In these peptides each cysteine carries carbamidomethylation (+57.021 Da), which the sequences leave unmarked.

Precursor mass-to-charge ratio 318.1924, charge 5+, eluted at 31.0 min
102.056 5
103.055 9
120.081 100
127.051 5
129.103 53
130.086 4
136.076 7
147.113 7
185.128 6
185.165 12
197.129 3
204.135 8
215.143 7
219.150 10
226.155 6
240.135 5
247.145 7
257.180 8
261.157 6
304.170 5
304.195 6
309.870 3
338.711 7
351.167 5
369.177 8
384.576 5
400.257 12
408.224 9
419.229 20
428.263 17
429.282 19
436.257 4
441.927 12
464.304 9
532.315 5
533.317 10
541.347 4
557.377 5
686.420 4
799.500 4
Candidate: VFGNEIKLEKPKGK (confidence 0.99)
Modified residues: none | Molecular formula: C73H123N19O20 | Monoisotopic mass: 1585.9192 Da | Protein match: Nucleolin (NCL, P19338) | Position in protein: 371-384 | Stretches of unproven order: V1-F2, N4-I6, P11-K12
What each peak is: 147.113 y1 | 204.135 y2 | 429.282 y4 | 215.143 y4++ | 557.377 y5 | 686.420 y6 | 799.500 y7 | 400.257 y7++ | 464.304 y8++ | 309.870 y8+++ | 247.145 b2 | 304.170 b3 | 129.103 y1-H2O | 130.086 y1-NH3 | 219.150 a2 | 226.155 int KP | 102.056 imm. E | 120.081 imm. F

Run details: Organism: Homo sapiens. Sample conditions: extract: whole proteome; method: triplex SILAC (light/medium/heavy), basic reversed-phase fractionation, Q Exactive; silac mix: light DMSO, medium lenalidomide 1 uM, heavy lenalidomide 10 uM; fraction: 12. Proteins were subjected to digestion with trypsin. MS2 fragmentation method: HCD.